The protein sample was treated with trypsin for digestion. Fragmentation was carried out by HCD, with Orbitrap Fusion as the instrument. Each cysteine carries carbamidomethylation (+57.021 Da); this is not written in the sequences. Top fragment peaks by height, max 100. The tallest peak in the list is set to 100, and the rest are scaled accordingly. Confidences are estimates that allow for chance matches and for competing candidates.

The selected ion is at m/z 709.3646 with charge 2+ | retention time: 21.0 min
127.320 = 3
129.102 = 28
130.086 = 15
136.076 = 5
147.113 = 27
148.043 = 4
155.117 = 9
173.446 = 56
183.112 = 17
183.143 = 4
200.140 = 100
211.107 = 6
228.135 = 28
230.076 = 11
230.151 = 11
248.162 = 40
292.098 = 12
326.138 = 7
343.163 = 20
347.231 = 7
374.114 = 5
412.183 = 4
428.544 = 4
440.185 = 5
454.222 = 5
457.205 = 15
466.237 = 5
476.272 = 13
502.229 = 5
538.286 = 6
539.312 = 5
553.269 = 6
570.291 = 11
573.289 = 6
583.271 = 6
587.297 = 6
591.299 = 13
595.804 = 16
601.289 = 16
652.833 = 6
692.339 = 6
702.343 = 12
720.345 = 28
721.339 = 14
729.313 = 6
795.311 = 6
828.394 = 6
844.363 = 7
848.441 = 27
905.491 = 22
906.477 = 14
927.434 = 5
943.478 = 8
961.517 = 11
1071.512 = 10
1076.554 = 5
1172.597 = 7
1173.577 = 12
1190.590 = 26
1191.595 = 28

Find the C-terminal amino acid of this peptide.
It is lysine (K).

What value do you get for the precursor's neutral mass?
1416.715 Da, obtained as 2 × (m/z − 1.00728).

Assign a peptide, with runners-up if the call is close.
NIDNLKEDEVTK
Conf.: very strong

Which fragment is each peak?
129.102 is y1-H2O; 130.086 is y1-NH3; 147.113 is y1; 200.140 is a2; 211.107 is b2-NH3; 228.135 is b2; 230.151 is y2-H2O; 248.162 is y2; 326.138 is b3-NH3; 343.163 is b3; 347.231 is y3; 440.185 is b4-NH3; 457.205 is b4; 476.272 is y4; 538.286 is y9^2; 553.269 is b5-NH3; 570.291 is b5; 573.289 is y5-H2O; 587.297 is y10-NH3^2; 591.299 is y5; 595.804 is y10^2; 702.343 is y6-H2O; 720.345 is y6; 848.441 is y7; 961.517 is y8; 1071.512 is b9; 1172.597 is y10-H2O; 1173.577 is y10-NH3; 1190.590 is y10; 1191.595 is y10+i

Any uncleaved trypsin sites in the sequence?
Yes, 1; the enzyme did not cut after K6.